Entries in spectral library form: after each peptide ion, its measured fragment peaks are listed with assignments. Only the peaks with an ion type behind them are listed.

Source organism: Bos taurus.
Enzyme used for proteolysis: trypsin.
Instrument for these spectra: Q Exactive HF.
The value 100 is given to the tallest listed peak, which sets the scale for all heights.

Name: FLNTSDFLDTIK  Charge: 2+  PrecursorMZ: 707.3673
[
120.081: 100 (immonium F)
129.102: 7 (y1-H2O)
130.087: 5 (y1-NH3)
147.113: 15 (y1)
188.103: 7 (NT-CO internal)
200.140: 5 (LN-CO internal)
201.124: 8 (LD-CO internal)
215.139: 8 (TI internal)
216.098: 10 (NT internal)
228.134: 7 (LN internal)
229.118: 4 (LD internal)
233.165: 96 (a2)
260.198: 3 (y2)
261.159: 36 (b2)
263.105: 4 (DF internal)
361.244: 10 (y3)
375.200: 6 (b3)
476.269: 9 (y4)
568.284: 7 (y10-H2O^2)
589.353: 8 (y5)
661.288: 4 (b6-NH3)
736.423: 12 (y6)
851.455: 10 (y7)
1039.529: 17 (y9)
1135.574: 4 (y10-H2O)
1153.565: 27 (y10)
]
Match confidence: 99%

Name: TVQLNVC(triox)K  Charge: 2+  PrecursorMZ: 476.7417
[
72.081: 58 (immonium V)
74.060: 11 (a1)
84.044: 11 (immonium Q-NH3)
84.081: 23 (immonium K-NH3)
86.097: 59 (immonium L/I)
101.071: 28 (immonium Q)
129.102: 25 (y1-H2O)
130.086: 14 (y1-NH3)
147.113: 29 (y1)
173.128: 100 (a2)
200.139: 6 (VQ-CO internal)
201.124: 28 (b2)
228.134: 19 (VQ internal)
298.107: 40 (y2)
329.179: 11 (b3)
397.173: 10 (y3)
467.744: 4 (precursor-H2O^2)
494.189: 5 (y4-NH3)
511.215: 9 (y4)
624.300: 5 (y5)
735.329: 5 (y6-NH3)
]
Match confidence: 90%